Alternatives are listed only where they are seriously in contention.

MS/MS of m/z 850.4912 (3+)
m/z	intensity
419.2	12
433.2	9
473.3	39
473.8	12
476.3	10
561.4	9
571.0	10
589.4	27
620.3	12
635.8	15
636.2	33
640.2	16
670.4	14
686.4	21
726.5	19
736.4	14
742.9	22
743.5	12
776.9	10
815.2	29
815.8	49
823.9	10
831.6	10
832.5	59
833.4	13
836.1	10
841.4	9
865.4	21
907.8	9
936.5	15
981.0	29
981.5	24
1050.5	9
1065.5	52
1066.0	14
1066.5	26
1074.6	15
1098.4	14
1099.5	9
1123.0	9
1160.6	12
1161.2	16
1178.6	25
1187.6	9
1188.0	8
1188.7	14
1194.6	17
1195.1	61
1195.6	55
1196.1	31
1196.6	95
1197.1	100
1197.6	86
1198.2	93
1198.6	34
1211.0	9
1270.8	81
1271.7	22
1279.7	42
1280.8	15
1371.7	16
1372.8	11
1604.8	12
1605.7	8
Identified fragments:
832.5 → y4
473.3 → y5++ +I
1074.6 → y6 +E
1270.8 → y8 +PV
636.2 → y8++
1371.7 → y9 +T
686.4 → y9++
742.9 → y10++ +I
981.0 → y14++
1066.0 → y16++ +GI
419.2 → b1 +(tmtpro)-N
476.3 → b2 +G
589.4 → b3 +I
736.4 → b4 +F
865.4 → b5 +E
936.5 → b6 +A
1065.5 → b7 +E
1178.6 → b8 +I
1279.7 → b9 +T
640.2 → b9++
1604.8 → b12 +PVE
1050.5 → b16++
1160.6 → b8-H2O
561.4 → a3
433.2 → y1-H2O or b5++
907.8 → y13++ or b14++
833.4 → y4 isotope
1271.7 → y8 isotope
1280.8 → b9 isotope
1372.8 → y9 isotope
1605.7 → b12 isotope
ID: (tmtpro)-NGIFEAEITPVEIPQRK(tmtpro) (near certain, 99%)
Mass error: +0.3 ppm | Backbone bonds with an ion: 13 of 16 | Source protein: Probable acetyl-CoA acetyltransferase (KY5_5517, A0A291QGG5) | Precursor neutral mass: 2548.452 Da | Order not shown by the fragments: P10-V11, P14-R16

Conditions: organism=Streptomyces formicae. Protein cleavage by trypsin. The instrument in this experiment was Orbitrap Eclipse; ions were fragmented by CID. Expect fragment mass errors of up to 0.5 m/z.